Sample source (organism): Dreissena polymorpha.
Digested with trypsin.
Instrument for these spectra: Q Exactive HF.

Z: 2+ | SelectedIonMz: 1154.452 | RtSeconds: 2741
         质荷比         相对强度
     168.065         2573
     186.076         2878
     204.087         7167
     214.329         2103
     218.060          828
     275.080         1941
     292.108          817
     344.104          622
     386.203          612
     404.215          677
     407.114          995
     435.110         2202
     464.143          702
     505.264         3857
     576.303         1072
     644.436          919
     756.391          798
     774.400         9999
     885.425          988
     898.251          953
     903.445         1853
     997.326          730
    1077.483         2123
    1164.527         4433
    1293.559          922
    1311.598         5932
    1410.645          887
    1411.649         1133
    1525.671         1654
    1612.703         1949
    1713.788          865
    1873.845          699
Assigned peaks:
404.215,y3 +QEK
505.264,y4 +T
576.303,y5 +A
774.400,y7 +PT
903.445,y8 +E
1077.483,y9 +C[Propionamide]
1164.527,y10 +S
1311.598,y11 +F
1410.645,y12 +V
1525.671,y13 +D
1612.703,y14 +S
1713.788,y15 +T
218.060,b2 +C[Carbamidomethyl]G
275.080,b3 +G
435.110,b4 +C[Carbamidomethyl]
898.251,b8
997.326,b9 +V
386.203,y3-H2O
756.391,y7-H2O
885.425,y8-H2O
1293.559,y11-H2O
407.114,a4
464.143,internal C[Carbamidomethyl]TSD
1411.649,y12 isotope
Interpretation: C[Carbamidomethyl]GGC[Carbamidomethyl]C[Carbamidomethyl]TSDVFSC[Propionamide]EPTATQEK
Probability: 90%
Modified residues: carbamidomethylation on C1, carbamidomethylation on C4, carbamidomethylation on C5 and propionamide on C12 | Molecular formula: C90H142N26O37S4 | Explained intensity: 73% | Cleavages seen: 15 of 19 | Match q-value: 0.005 | Taxon: Dreissena polymorpha | Precursor neutral mass: 2306.889 Da